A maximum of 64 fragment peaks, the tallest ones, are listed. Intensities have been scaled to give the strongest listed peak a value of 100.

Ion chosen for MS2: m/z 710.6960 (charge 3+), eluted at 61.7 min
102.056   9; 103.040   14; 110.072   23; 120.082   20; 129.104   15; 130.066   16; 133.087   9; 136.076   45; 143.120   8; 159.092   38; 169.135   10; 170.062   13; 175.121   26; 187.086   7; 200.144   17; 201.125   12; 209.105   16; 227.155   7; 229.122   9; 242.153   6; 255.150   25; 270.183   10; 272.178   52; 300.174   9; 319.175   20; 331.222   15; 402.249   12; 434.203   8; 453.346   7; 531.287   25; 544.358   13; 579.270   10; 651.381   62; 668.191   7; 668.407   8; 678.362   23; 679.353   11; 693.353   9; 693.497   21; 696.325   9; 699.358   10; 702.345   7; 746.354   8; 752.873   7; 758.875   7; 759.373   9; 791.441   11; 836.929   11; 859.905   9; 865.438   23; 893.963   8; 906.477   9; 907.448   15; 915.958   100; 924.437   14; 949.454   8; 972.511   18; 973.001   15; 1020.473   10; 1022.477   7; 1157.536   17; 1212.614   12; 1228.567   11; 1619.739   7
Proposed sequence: WLTGGVNYSYLLSTEDRR (prob. 90%)
Formula: C95H144N26O30
Calculated mass: 2129.0542 Da
Error: +5.6 ppm
Share of listed intensity explained: 38%
Bond coverage: 7 of 17
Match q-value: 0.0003
From protein: Hydroxyacylglutathione hydrolase, mitochondrial (GLO4, Q12320)
Residues: 20-37
Taxon: Saccharomyces cerevisiae
Peaks accounted for:
102.056   9 "imm. E"; 103.040   14 "?"; 110.072   23 "?"; 120.082   20 "?"; 129.104   15 "?"; 130.066   16 "?"; 133.087   9 "?"; 136.076   45 "imm. Y"; 143.120   8 "?"; 159.092   38 "imm. W"; 169.135   10 "?"; 170.062   13 "?"; 175.121   26 "y1"; 187.086   7 "?"; 200.144   17 "?"; 201.125   12 "?"; 209.105   16 "?"; 227.155   7 "?"; 229.122   9 "?"; 242.153   6 "?"; 255.150   25 "?"; 270.183   10 "?"; 272.178   52 "a2"; 300.174   9 "b2"; 319.175   20 "?"; 331.222   15 "y2"; 402.249   12 "?"; 434.203   8 "?"; 453.346   7 "?"; 531.287   25 "?"; 544.358   13 "?"; 579.270   10 "?"; 651.381   62 "?"; 668.191   7 "?"; 668.407   8 "?"; 678.362   23 "?"; 679.353   11 "?"; 693.353   9 "y11-17^2"; 693.497   21 "?"; 696.325   9 "?"; 699.358   10 "?"; 702.345   7 "?"; 746.354   8 "y6-17"; 752.873   7 "?"; 758.875   7 "y12^2"; 759.373   9 "y12^2 isotope"; 791.441   11 "?"; 836.929   11 "y14^2"; 859.905   9 "?"; 865.438   23 "y15^2"; 893.963   8 "?"; 906.477   9 "?"; 907.448   15 "y16-17^2"; 915.958   100 "y16^2"; 924.437   14 "?"; 949.454   8 "?"; 972.511   18 "y17^2"; 973.001   15 "?"; 1020.473   10 "?"; 1022.477   7 "?"; 1157.536   17 "?"; 1212.614   12 "?"; 1228.567   11 "?"; 1619.739   7 "?"

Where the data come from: The sample originates from Saccharomyces cerevisiae. Sample conditions: material: mitochondria; genotype: fmp40 deletion; method: Orbitrap Exploris 480, DDA positive mode. Protease: trypsin. Fragmentation was carried out by HCD.